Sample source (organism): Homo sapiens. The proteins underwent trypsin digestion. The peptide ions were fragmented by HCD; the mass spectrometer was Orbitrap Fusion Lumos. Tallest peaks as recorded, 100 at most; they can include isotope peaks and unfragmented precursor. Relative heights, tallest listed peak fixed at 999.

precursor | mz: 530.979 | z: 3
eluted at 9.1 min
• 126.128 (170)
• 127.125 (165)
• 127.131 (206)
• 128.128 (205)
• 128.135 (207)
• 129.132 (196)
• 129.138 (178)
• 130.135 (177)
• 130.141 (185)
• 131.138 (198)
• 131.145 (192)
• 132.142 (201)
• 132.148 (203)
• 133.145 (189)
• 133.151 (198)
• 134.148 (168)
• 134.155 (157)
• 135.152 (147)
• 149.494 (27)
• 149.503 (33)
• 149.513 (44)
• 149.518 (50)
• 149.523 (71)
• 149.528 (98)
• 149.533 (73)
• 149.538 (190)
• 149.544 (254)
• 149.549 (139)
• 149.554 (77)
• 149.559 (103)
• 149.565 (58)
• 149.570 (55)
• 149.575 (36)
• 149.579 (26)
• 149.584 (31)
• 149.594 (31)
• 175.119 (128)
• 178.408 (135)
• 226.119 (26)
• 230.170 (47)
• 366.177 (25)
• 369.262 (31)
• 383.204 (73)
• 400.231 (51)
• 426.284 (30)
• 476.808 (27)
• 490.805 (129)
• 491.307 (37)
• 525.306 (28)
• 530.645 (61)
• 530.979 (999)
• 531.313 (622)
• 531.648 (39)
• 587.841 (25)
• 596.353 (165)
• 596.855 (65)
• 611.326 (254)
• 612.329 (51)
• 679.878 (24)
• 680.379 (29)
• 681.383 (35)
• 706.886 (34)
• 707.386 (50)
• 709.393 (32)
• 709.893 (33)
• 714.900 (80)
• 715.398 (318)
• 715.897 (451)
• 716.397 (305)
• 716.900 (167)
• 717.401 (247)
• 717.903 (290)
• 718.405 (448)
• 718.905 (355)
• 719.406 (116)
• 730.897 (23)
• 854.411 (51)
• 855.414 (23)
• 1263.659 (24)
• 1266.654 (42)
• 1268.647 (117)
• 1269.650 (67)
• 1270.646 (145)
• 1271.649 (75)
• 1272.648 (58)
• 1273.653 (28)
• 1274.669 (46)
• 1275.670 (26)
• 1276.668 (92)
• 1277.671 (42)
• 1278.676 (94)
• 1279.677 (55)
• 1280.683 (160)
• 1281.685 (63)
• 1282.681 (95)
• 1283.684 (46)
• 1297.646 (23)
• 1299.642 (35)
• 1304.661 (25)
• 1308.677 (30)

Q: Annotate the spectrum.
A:
m/z 175.119: y1
m/z 400.231: y3
m/z 611.326: y5
m/z 854.411: y7
m/z 369.262: b1++
m/z 426.284: b2++
m/z 490.805: b3++
m/z 596.353: b5++
m/z 383.204: y3-NH3
m/z 587.841: b5-NH3++
m/z 525.306: precursor-NH3+++
m/z 530.979: precursor+++
m/z 126.128: tag reporter
m/z 127.125: tag reporter
m/z 127.131: tag reporter
m/z 128.128: tag reporter
m/z 128.135: tag reporter
m/z 129.132: tag reporter
m/z 129.138: tag reporter
m/z 130.135: tag reporter
m/z 130.141: tag reporter
m/z 131.138: tag reporter
m/z 131.145: tag reporter
m/z 132.142: tag reporter
m/z 132.148: tag reporter
m/z 133.145: tag reporter
m/z 133.151: tag reporter
m/z 134.148: tag reporter
m/z 134.155: tag reporter
m/z 135.152: tag reporter
m/z 491.307: b3++ isotope
m/z 531.313: precursor+++ isotope
m/z 531.648: precursor+++ 2nd isotope
m/z 596.855: b5++ isotope
m/z 612.329: y5 isotope
m/z 855.414: y7 isotope

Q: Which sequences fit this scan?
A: [TMTpro]-K[TMTpro]NEPNPQR - 95%

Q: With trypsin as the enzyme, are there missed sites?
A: 1 skipped, after K1.

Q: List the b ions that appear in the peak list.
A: b1, b2, b3 and b5.